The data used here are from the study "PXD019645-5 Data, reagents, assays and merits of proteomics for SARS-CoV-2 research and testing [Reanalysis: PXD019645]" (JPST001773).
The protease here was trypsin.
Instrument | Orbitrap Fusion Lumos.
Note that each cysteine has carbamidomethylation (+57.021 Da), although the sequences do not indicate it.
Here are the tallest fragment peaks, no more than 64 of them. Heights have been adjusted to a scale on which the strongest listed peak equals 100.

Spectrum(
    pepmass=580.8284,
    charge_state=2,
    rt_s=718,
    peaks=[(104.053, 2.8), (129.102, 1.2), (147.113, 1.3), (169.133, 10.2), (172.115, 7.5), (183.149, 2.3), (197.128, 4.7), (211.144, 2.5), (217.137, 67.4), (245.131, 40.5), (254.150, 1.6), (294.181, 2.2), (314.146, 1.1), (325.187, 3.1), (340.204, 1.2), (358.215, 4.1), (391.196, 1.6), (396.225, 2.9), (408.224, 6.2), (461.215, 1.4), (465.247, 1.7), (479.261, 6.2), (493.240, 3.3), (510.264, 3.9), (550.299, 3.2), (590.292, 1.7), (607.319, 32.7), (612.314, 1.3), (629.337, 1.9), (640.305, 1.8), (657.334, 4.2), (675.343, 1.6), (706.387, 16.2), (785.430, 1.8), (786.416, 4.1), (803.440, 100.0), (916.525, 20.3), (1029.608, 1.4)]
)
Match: MLLPPALYSR (probable, 90%)
Mods: none
Formula: C54H89N13O13S
Calculated mass: 1159.6424 Da
Matched intensity: 71%
Bonds covered: 4 of 9
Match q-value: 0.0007
Residues whose order the peaks leave open: P5-R10
Peaks accounted for: imm. M = 104.053, int(LP-CO) = 183.149, int(LP) = 211.144, a2 = 217.137, b2 = 245.131, b3-H2O = 340.204, b3 = 358.215, y6 = 706.387, y7-H2O = 785.430, y7-NH3 = 786.416, y7 = 803.440, y8 = 916.525, y9 = 1029.608